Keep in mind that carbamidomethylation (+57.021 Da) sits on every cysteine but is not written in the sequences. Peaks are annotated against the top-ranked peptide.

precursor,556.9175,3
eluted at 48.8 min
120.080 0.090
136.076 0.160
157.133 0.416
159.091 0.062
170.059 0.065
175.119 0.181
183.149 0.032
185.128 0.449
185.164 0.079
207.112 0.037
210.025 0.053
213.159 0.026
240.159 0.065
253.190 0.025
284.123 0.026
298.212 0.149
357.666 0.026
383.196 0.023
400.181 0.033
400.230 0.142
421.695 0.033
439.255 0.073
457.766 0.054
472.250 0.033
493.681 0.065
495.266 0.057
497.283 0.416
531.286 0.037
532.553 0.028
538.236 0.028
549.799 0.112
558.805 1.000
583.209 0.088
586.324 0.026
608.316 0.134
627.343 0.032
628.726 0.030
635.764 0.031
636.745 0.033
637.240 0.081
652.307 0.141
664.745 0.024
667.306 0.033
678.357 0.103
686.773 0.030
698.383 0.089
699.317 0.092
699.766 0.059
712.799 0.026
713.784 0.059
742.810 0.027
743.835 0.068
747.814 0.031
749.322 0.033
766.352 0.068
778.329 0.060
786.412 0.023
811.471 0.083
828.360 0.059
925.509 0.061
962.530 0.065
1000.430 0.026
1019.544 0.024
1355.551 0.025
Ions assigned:
  185.128 b2+
  157.133 a2+
  497.283 y5+
  175.119 y1+
  136.076 Y immonium
  298.212 b3+
  400.230 y4+
  778.329 y14++
  742.810 y13++
Possible identities: {"IALVYGQMNEPPGAR with an iron(III) ion in place of three protons (+52.911 Da); the site is not settled": "90%"}
Protein match: ATP synthase subunit beta (atpD, P26527); Precursor neutral mass: 1667.731 Da

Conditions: Species sampled: Synechocystis sp. PCC 6803 substr. GT-S. Recorded for this sample: treatment: BS3 chemical cross-linking. Digestion protease: trypsin. Spectra from Q Exactive HF.